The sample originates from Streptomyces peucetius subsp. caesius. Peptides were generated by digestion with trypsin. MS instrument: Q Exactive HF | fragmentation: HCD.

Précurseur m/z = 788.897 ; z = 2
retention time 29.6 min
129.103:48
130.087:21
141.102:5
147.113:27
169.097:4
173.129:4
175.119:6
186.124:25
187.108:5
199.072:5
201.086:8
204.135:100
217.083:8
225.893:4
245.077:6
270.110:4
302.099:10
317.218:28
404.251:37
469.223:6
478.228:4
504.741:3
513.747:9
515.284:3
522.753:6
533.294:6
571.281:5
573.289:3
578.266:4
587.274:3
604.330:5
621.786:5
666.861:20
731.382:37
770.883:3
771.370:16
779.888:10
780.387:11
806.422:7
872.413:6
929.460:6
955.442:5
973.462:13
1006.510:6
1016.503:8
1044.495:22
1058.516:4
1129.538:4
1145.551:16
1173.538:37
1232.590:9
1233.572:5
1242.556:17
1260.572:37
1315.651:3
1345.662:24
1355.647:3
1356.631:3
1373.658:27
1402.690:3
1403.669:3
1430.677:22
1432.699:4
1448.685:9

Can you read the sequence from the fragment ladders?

The precursor at m/z 788.897 with charge 2+ has a neutral mass of 1575.779 Da.

y ladder from the C-terminus, baseline water + proton = 19.018:
y1 147.113: +128.095 = K
y2 204.135: +57.022 = G
y3 317.218: +113.083 = L/I
y4 404.251: +87.033 = S
y5 533.294: +129.043 = E
y6 604.330: +71.036 = A
y8 806.422: +202.092 = a gap, perhaps A + M, or T + T
y10 1006.510: +200.088 = a gap, perhaps A + E
MH+ - last y ion: 570.28 = an unread stretch

b series, read from the N-terminus, starting from a proton (1.007):
b2 245.077: +244.070 = a gap, perhaps D + E, or M(+15.99) + P
b3 302.099: +57.022 = G
b5 571.281: +269.182 = a gap, perhaps L/I + R
b7 771.370: +200.089 = a gap, perhaps A + E
b8 872.413: +101.043 = T
b9 973.462: +101.049 = T
b10 1044.495: +71.033 = A
b11 1173.538: +129.043 = E
b12 1260.572: +87.034 = S
b13 1373.658: +113.086 = L/I
b14 1430.677: +57.019 = G
Subtracting water and the last b ion from MH+: 128.10 = K

What the steps support is [244.070]G[269.182][200.089]TTAESLGK; they leave the rest open. L = Leu or Ile.

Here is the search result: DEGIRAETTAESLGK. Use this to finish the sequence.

- DE: calculated 244.070, observed 244.070
- IR: calculated 269.185, observed 269.182
- AE: calculated 200.080, observed 200.089
Total: 1575.774 Da calculated, 1575.779 Da from the precursor.

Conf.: very high, 99%
Ion assignments: 129.10 y(1)-H2O, 130.09 y(1)-NH3, 147.11 y(1), 186.12 y(2)-H2O, 187.11 y(2)-NH3, 201.09 AE internal, 204.14 y(2), 217.08 a(2), 245.08 b(2), 302.10 b(3), 317.22 y(3), 404.25 y(4), 478.23 b(9)-H2O^2, 513.75 b(10)-H2O^2, 515.28 y(5)-H2O, 522.75 b(10)^2, 533.29 y(5), 571.28 b(5), 573.29 y(11)-NH3^2, 578.27 b(11)-H2O^2, 587.27 b(11)^2, 604.33 y(6), 621.79 b(12)-H2O^2, 666.86 y(13)^2, 731.38 y(14)^2, 771.37 b(7), 779.89 p-H2O^2, 780.39 p-NH3^2, 806.42 y(8), 872.41 b(8), 955.44 b(9)-H2O, 973.46 b(9), 1006.51 y(10), 1016.50 a(10), 1044.50 b(10), 1145.55 a(11), 1173.54 b(11), 1242.56 b(12)-H2O, 1260.57 b(12), 1345.66 a(13), 1355.65 b(13)-H2O, 1356.63 b(13)-NH3, 1373.66 b(13), 1402.69 a(14), 1430.68 b(14)